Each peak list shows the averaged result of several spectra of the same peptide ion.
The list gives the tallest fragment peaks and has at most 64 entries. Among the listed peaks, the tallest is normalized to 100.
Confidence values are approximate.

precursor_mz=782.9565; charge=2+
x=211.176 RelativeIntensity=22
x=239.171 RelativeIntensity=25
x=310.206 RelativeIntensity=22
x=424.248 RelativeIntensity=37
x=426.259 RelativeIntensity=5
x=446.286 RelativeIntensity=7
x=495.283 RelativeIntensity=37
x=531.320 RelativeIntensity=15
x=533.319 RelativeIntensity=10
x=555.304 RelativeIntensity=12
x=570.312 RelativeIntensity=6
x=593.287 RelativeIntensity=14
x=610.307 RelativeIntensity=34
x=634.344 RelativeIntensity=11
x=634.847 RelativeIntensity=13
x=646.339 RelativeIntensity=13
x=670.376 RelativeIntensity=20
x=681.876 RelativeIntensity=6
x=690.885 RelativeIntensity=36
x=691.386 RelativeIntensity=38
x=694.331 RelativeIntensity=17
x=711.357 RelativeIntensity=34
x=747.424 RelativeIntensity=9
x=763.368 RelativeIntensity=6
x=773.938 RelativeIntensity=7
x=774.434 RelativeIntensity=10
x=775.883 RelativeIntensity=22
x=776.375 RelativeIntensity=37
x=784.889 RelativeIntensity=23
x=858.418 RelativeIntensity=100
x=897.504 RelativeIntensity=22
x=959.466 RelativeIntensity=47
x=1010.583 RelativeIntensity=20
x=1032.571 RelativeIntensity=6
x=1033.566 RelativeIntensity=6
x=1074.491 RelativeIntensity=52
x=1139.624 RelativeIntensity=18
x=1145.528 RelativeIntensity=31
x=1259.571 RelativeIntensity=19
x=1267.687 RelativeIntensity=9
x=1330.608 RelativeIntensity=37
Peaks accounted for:
* 446.286 = y4
* 533.319 = y5
* 670.376 = y6
* 897.504 = y8
* 1010.583 = y9
* 1139.624 = y10
* 570.312 = y10++
* 1267.687 = y11
* 634.344 = y11++
* 690.885 = y12++
* 747.424 = y13++
* 426.259 = b4
* 555.304 = b5
* 1032.571 = b9
* 681.876 = y12-H2O++
* 773.938 = precursor-H2O++
* 774.434 = precursor-NH3++
* 634.847 = y11++ 13C
* 691.386 = y12++ 13C
* 1033.566 = b9 13C
First choice: AILQELNLHSSVLK
Confidence in the match: confident
Mods: none; Explained intensity: 30%

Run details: The sample comes from Zea mays. Fragmentation technique: CID.